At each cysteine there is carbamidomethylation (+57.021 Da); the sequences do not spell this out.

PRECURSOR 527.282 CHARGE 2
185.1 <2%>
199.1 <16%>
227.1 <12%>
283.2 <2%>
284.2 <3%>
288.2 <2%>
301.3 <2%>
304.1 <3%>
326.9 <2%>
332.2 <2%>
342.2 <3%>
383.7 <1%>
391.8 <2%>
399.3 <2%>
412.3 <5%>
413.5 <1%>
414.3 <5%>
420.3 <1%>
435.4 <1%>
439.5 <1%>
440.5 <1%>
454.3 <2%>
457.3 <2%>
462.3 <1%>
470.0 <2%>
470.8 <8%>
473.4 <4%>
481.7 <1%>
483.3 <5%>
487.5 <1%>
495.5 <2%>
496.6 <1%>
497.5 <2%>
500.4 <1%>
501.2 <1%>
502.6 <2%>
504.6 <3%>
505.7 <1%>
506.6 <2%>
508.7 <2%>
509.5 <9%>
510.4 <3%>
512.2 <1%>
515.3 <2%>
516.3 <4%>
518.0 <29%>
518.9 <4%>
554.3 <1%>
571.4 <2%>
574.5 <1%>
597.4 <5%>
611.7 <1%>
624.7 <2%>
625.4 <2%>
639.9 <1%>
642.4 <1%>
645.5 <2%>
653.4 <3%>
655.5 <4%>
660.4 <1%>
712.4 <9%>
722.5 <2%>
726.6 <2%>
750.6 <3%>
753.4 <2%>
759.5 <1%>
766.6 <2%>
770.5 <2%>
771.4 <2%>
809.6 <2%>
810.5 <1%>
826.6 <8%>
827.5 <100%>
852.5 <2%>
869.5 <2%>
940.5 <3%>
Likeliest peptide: LIDDNAQVR[Label:13C(6)15N(4)] - firm, 99%
Mods: a heavy SILAC label on R9; Elemental formula: C37[13C]6H74N10[15N]4O16; Theoretical neutral mass: 1052.5490 Da; Matched intensity: 65%; Backbone bonds with an ion: 8 of 8; Protein: Dihydroorotase (pyrC, P65905); Protein positions: 109-117; Organism: Staphylococcus aureus; Precursor neutral mass: 1052.549 Da; Stretches of unproven order: none
Fragment annotation: 827.5: y7, 518.0: precursor-H2O^2+, 199.1: a2, 227.1: b2, 712.4: y6, 470.8: y8^2+, 412.3: y3, 483.3: y4, 597.4: y5, 414.3: y7^2+, 284.2: y2, 940.5: y8, 342.2: b3, 869.5: b8, 753.4: b7-NH3, 185.1: y1, 770.5: b7, 852.5: b8-NH3, 457.3: b4

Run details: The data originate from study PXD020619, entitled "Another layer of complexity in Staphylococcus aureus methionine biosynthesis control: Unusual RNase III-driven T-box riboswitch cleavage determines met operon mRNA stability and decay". Organism of origin: Staphylococcus aureus subsp. aureus str. Newman. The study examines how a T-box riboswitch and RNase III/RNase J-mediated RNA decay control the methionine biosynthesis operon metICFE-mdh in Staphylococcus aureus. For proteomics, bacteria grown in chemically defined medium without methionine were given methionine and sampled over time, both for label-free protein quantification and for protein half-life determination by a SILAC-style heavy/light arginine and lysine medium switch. The peptides result from digestion with trypsin. The spectra were recorded with CID fragmentation. Fragments were measured at unit resolution, so match them within 0.5 m/z.